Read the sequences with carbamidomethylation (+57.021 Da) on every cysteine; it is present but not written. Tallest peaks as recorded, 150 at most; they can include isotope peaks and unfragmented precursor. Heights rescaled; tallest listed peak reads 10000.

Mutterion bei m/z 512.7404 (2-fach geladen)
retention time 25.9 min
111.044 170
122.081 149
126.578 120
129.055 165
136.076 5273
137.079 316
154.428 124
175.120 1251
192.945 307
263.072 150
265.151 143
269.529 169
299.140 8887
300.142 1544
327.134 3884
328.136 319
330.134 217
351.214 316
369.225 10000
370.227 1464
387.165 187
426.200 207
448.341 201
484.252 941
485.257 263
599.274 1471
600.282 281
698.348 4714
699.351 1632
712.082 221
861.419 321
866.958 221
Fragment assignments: y1 = 175.120, y3 = 369.225, y4 = 484.252, y5 = 599.274, y6 = 698.348, y7 = 861.419, b2 = 327.134, b3 = 426.200, y3-H2O = 351.214, a2 = 299.140, imm(Y) = 136.076, imm(Y) M+1 = 137.079, a2 M+1 = 300.142, b2 M+1 = 328.136, y3 M+1 = 370.227, y4 M+1 = 485.257, y5 M+1 = 600.282, y6 M+1 = 699.351
Best candidate: YYVDDPPR, 99%
Modifications: none
Monoisotopic mass: 1023.4662 Da
Source protein: GTP cyclohydrolase 1 feedback regulatory protein (GCHFR, P30047)
Position in protein: 47-54

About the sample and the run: The sample comes from Homo sapiens. MS2 fragmentation method: HCD.